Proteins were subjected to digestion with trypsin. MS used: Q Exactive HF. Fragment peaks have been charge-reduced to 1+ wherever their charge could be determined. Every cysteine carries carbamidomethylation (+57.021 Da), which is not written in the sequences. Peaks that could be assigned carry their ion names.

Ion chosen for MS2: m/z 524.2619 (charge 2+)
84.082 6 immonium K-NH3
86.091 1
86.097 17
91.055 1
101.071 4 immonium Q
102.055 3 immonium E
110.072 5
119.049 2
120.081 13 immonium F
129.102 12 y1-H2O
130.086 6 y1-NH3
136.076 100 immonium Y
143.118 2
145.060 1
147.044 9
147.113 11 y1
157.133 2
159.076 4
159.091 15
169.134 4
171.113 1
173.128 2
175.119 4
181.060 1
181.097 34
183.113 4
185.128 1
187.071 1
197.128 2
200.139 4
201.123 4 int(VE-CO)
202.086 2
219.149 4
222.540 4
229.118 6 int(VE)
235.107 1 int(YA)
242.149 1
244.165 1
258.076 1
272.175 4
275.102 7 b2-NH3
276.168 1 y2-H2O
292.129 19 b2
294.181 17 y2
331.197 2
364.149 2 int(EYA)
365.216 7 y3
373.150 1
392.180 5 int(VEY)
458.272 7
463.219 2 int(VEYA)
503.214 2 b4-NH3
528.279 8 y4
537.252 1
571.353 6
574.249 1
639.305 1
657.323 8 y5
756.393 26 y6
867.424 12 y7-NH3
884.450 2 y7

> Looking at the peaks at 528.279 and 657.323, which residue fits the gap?
Spacing 129.044 -> glutamate (E), residue mass 129.043.

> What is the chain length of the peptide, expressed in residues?
8 amino acid residues.

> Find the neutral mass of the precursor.
By the relation M = (m/z − 1.00728) × 2, M is 1046.509 Da.

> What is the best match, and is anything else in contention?
#1 YQVEYAFK: near certain

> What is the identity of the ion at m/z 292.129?
The peak at m/z 292.129 belongs to b2, i.e. the first 2 residues (YQ), charge 1+.

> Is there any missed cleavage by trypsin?
None.

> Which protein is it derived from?
Proteasome alpha-type subunits domain-containing protein (BJF96_g7116, A0A2J8BY29), residues 21 to 28.

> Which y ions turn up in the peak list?
y1, y2, y3, y4, y5, y6 and y7.